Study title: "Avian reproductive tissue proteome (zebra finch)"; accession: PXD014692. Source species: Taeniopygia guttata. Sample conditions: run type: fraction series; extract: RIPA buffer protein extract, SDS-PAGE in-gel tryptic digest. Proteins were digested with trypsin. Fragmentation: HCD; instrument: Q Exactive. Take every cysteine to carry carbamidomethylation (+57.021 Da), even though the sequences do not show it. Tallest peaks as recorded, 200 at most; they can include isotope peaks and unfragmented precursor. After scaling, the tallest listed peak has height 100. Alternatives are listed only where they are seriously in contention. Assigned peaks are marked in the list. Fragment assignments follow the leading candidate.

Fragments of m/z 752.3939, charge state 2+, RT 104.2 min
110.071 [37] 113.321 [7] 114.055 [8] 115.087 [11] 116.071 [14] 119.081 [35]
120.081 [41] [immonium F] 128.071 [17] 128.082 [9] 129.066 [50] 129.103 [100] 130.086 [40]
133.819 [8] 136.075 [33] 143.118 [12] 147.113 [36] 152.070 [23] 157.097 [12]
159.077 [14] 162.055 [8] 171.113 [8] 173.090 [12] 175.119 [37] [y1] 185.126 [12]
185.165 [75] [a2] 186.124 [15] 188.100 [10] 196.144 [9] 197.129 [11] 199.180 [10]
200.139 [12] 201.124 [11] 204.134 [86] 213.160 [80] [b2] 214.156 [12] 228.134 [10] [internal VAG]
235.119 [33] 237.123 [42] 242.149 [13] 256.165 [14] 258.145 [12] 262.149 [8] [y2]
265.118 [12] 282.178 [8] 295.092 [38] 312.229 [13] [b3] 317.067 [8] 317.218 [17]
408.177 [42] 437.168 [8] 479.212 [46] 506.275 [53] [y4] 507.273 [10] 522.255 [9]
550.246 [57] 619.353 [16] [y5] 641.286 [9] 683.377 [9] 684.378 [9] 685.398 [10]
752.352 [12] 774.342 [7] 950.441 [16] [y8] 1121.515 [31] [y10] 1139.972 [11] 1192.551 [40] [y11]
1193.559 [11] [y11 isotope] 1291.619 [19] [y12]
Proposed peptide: IVVAGNSEDIPFSR (prob. 0.99)
Theoretical neutral mass: 1502.7729 Da
Precursor mass error: +0.2 ppm
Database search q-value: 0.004
Order taken from the database: I1-V2, G5-N6, S7-D9, P11-F12